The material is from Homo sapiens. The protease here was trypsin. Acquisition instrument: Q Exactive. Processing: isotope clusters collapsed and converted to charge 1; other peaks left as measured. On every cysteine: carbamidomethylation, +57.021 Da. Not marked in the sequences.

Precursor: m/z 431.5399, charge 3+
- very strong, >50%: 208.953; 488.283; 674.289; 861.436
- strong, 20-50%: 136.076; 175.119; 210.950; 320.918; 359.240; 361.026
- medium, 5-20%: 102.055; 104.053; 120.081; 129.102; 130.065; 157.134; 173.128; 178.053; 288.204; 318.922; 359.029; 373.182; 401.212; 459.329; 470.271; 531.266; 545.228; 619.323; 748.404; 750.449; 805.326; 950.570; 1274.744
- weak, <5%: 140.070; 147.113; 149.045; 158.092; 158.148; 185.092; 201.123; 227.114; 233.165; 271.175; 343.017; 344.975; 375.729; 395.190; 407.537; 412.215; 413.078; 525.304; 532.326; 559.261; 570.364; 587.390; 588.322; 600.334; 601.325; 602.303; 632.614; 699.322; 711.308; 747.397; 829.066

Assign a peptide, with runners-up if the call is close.
SREWDMEALR (0.99)

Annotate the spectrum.
102.055 immonium E; 104.053 immonium M; 158.092 y1-NH3+; 175.119 y1+; 227.114 b2-NH3+; 271.175 y2-NH3+; 288.204 y2+; 359.240 y3+; 373.182 b3+; 470.271 y4-H2O+; 488.283 y4+; 531.266 a4+; 559.261 b4+; 619.323 y5+; 674.289 b5+; 805.326 b6+

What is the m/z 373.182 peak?
The ion b3+ accounts for m/z 373.182: the first 3 residues (SRE), charge 1+.

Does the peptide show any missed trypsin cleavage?
1, C-terminal to R2.

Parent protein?
Cytoskeleton-associated protein 4 (CKAP4, Q07065), residues 302 to 311.